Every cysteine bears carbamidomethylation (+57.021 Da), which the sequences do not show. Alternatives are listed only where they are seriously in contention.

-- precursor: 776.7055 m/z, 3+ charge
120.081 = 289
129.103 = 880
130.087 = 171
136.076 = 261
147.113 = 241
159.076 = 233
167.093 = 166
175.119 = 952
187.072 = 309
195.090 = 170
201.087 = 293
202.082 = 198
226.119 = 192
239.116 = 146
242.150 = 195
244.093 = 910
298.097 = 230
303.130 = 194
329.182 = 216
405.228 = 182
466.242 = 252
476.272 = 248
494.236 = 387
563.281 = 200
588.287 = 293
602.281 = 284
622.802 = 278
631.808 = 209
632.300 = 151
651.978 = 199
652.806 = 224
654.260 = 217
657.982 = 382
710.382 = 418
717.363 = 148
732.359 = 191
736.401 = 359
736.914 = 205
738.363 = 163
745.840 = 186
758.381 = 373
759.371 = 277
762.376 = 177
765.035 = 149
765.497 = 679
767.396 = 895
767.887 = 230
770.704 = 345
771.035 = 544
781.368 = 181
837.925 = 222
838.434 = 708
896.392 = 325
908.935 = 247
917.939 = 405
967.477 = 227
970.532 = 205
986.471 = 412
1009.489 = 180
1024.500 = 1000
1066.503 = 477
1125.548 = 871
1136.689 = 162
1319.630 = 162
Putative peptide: DAGLHCLELGHTGEAGPHAMVR
Probability: 0.99
Also possible: none found
Molecular formula: C97H154N32O31S2
Monoisotopic mass: 2327.0899 Da
Bond coverage: 18 of 21
Annotated peaks: 175.119 [y1] | 405.228 [y3] | 476.272 [y4] | 710.382 [y6] | 767.396 [y7] | 838.434 [y8] | 967.477 [y9] | 1024.500 [y10] | 1125.548 [y11] | 563.281 [y11 2+] | 631.808 [y12 2+] | 1319.630 [y13] | 837.925 [y16 2+] | 917.939 [y17 2+] | 986.471 [y18 2+] | 738.363 [y21 3+] | 187.072 [b2] | 244.093 [b3] | 494.236 [b5] | 654.260 [b6] | 896.392 [b8] | 1009.489 [b9] | 1066.503 [b10] | 602.281 [b11 2+] | 652.806 [b12 2+] | 745.840 [b14 2+] | 781.368 [b15 2+] | 622.802 [y12-H2O 2+] | 908.935 [y17-H2O 2+] | 159.076 [a2] | 466.242 [a5] | 770.704 [precursor-H2O 3+] | 771.035 [precursor-NH3 3+] | 167.093 [internal-GH-CO] | 195.090 [internal-GH] | 201.087 [internal-EA] | 226.119 [internal-AGP] | 239.116 [internal-HT] | 242.150 [internal-AGL] | 298.097 [internal-HC]

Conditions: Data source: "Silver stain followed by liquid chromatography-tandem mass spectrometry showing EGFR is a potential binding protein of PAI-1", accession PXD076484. The specimen is from Homo sapiens. Recorded for this sample: strain: Panc-1; material: pancreatic ductal adenocarcinoma cells; treatment: pull-down with bait Flag-PAI-1; extract: anti-Flag immunoprecipitate. The protein sample was treated with trypsin for digestion. Tandem mass spectra were obtained on Q Exactive Plus by means of HCD fragmentation.